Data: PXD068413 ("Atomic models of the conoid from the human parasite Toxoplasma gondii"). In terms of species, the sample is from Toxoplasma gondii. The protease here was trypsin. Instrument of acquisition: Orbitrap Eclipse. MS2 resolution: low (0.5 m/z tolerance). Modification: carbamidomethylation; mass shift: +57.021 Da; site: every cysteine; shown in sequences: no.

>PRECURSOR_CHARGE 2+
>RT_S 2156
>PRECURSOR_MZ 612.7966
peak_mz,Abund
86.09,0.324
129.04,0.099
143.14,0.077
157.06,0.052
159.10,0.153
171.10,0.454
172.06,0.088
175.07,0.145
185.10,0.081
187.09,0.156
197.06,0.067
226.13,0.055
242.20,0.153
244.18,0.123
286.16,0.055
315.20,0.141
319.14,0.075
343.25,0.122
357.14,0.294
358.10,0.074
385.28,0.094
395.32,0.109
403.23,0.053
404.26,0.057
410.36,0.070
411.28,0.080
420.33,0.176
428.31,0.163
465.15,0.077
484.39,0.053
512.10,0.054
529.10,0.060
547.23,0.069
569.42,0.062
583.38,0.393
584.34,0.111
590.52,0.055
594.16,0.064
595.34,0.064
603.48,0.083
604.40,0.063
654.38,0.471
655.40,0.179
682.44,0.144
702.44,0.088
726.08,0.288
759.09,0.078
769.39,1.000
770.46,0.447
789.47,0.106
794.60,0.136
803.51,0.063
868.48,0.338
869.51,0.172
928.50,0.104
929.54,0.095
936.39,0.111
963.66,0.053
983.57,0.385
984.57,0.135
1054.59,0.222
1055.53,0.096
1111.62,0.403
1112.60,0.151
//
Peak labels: 143.14 is a2; 157.06 is y1-H2O; 171.10 is b2; 175.07 is y1; 242.20 is b3; 244.18 is y2-H2O; 319.14 is y3; 357.14 is b4; 358.10 is b4 M+1; 385.28 is y7²⁺; 403.23 is y4-NH3; 420.33 is y4; 428.31 is a5; 583.38 is y5; 584.34 is y5 M+1; 654.38 is y6; 655.40 is y6 M+1; 769.39 is y7; 770.46 is y7 M+1; 868.48 is y8; 869.51 is y8 M+1; 963.66 is b10; 983.57 is y9; 984.57 is y9 M+1; 1054.59 is y10; 1055.53 is y10 M+1; 1111.62 is y11; 1112.60 is y11 M+1
Rank 1: LGADVDAYTGSR - 0.99
PTMs: none
Chemical formula: C51H81N15O20
Mass error: +0.3 ppm
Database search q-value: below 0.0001
From protein: Uncharacterized protein (TGME49_253140, S8F7L6)
Observed mass: 1223.579 Da
Residues the ladder does not order: none